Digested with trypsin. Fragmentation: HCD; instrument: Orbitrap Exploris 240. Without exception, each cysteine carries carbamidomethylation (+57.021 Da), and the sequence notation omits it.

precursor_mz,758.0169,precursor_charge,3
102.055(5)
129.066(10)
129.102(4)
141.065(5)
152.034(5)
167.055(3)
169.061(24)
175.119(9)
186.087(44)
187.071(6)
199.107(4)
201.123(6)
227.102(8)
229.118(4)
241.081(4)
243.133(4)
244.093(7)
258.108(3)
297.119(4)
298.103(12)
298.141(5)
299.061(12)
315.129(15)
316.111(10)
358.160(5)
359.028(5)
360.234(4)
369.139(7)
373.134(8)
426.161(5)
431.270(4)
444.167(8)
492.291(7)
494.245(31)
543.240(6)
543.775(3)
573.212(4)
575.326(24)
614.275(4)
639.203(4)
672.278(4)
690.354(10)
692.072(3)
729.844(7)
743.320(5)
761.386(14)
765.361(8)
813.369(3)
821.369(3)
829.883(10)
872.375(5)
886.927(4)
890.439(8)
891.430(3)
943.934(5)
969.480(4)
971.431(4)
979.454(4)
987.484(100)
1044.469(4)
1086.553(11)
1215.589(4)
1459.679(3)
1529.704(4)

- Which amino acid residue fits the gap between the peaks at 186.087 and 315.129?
  Measured gap 129.042 versus residue mass 129.043: a match to glutamate (E).

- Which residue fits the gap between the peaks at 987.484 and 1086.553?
  The observed gap, 99.069, agrees with the residue mass of valine (V), 99.068.

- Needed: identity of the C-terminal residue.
  Arginine, R.

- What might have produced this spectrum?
  GQEADLEAGGEEVPEAN[+0.9840]GSAGKR 0.99

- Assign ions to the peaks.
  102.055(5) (E immonium)
129.066(10) (internal AG)
129.102(4) (unassigned)
141.065(5) (unassigned)
152.034(5) (unassigned)
167.055(3) (unassigned)
169.061(24) (b2-NH3)
175.119(9) (y1)
186.087(44) (b2)
187.071(6) (internal AD)
199.107(4) (internal PE-CO)
201.123(6) (internal DL-CO)
227.102(8) (internal PE)
229.118(4) (internal DL)
241.081(4) (unassigned)
243.133(4) (internal LE)
244.093(7) (internal GGE)
258.108(3) (internal QE)
297.119(4) (b3-H2O)
298.103(12) (b3-NH3)
298.141(5) (internal PEA)
299.061(12) (unassigned)
315.129(15) (b3)
316.111(10) (internal EAD)
358.160(5) (internal DLE)
359.028(5) (unassigned)
360.234(4) (y3)
369.139(7) (b4-NH3)
373.134(8) (internal GGEE)
426.161(5) (unassigned)
431.270(4) (y4)
444.167(8) (unassigned)
492.291(7) (unassigned)
494.245(31) (y10(2+))
543.240(6) (unassigned)
543.775(3) (y11(2+))
573.212(4) (unassigned)
575.326(24) (y6)
614.275(4) (b6)
639.203(4) (unassigned)
672.278(4) (unassigned)
690.354(10) (y7)
692.072(3) (unassigned)
729.844(7) (y15(2+))
743.320(5) (b7)
761.386(14) (y8)
765.361(8) (y16(2+))
813.369(3) (unassigned)
821.369(3) (y17-NH3(2+))
829.883(10) (y17(2+))
872.375(5) (unassigned)
886.927(4) (unassigned)
890.439(8) (y9)
891.430(3) (unassigned)
943.934(5) (y19(2+))
969.480(4) (y10-H2O)
971.431(4) (unassigned)
979.454(4) (y20(2+))
987.484(100) (y10)
1044.469(4) (unassigned)
1086.553(11) (y11)
1215.589(4) (y12)
1459.679(3) (unassigned)
1529.704(4) (y16)